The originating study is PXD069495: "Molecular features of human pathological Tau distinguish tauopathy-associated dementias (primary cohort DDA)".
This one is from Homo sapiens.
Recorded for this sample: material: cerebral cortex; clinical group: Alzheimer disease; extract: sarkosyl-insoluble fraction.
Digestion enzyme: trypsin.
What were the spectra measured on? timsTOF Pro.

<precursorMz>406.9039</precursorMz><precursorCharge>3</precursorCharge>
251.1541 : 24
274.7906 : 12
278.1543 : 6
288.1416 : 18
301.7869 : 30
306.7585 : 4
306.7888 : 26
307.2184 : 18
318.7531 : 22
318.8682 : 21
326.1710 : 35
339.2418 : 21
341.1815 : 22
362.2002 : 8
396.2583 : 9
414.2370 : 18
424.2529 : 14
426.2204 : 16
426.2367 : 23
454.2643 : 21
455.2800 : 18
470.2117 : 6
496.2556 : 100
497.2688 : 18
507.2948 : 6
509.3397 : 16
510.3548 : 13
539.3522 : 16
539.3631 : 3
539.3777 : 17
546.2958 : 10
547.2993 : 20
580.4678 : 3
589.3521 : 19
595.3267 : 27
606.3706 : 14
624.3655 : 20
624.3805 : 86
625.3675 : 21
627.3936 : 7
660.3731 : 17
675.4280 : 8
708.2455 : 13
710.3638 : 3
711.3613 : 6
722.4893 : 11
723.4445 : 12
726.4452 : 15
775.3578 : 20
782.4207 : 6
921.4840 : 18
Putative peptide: GLKPLDVAFMK
Est. probability: 98%
Mods: none
Elemental formula: C57H95N13O14S
Theoretical neutral mass: 1217.6842 Da
Mass error: +4.6 ppm
Matched intensity: 28%
Backbone bonds with an ion: 5 of 10
Protein: Septin-2 (SEPTIN2, Q15019)
Location: 159-169
Species: Homo sapiens
Neutral mass: 1217.690 Da
Specificity: one end was not made by the enzyme
Fragment matches:
278.1543: y2
496.2556: y4
595.3267: y5
710.3638: y6
396.2583: b4
509.3397: b5
624.3655: b6
723.4445: b7
606.3706: b6-H2O
326.1710: int. PLD
454.2643: int. KPLD